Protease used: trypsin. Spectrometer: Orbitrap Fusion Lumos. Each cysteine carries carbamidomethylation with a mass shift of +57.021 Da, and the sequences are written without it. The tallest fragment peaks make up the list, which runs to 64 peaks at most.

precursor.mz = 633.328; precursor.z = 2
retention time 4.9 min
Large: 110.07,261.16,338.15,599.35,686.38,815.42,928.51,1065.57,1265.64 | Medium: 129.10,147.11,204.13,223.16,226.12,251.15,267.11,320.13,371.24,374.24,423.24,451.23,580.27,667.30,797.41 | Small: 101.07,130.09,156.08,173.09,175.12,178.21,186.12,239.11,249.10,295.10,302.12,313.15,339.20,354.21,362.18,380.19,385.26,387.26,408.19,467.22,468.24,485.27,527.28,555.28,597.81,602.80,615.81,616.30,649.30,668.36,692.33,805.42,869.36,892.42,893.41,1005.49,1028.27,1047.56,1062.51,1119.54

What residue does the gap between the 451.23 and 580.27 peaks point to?
Between the peaks lies a gap of 129.04, matching glutamate (E), for which the residue mass is 129.04.

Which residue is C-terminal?
That is lysine (K).

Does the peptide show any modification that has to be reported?
No reportable modification.

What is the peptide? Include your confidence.
1. AEHLESPQLGGK [confident, 99%]

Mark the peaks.
imm(Q) = 101.07; imm(H) = 110.07; y1-H2O = 129.10; y1-NH3 = 130.09; y1 = 147.11; a2 = 173.09; y2-H2O = 186.12; y2 = 204.13; int(HL-CO) = 223.16; int(PQ) = 226.12; int(EH-CO) = 239.11; int(EH-H2O) = 249.10; int(HL) = 251.15; y3 = 261.16; int(EH) = 267.11; int(SPQ) = 313.15; b3-H2O = 320.13; b3 = 338.15; int(PQL) = 339.20; int(EHL-H2O) = 362.18; y4 = 374.24; int(EHL) = 380.19; a4 = 423.24; b4 = 451.23; int(HLES) = 467.22; y5-NH3 = 485.27; b5 = 580.27; y11++ = 597.81; y6 = 599.35; b6 = 667.30; y7-H2O = 668.36; y7 = 686.38; y8-H2O = 797.41; y8 = 815.42; b8 = 892.42; y9 = 928.51; b9 = 1005.49; y10-H2O = 1047.56; b10 = 1062.51; y10 = 1065.57; b11 = 1119.54; precursor = 1265.64

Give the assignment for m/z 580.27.
At m/z 580.27: b5, corresponding to the first 5 residues (AEHLE), charge 1+.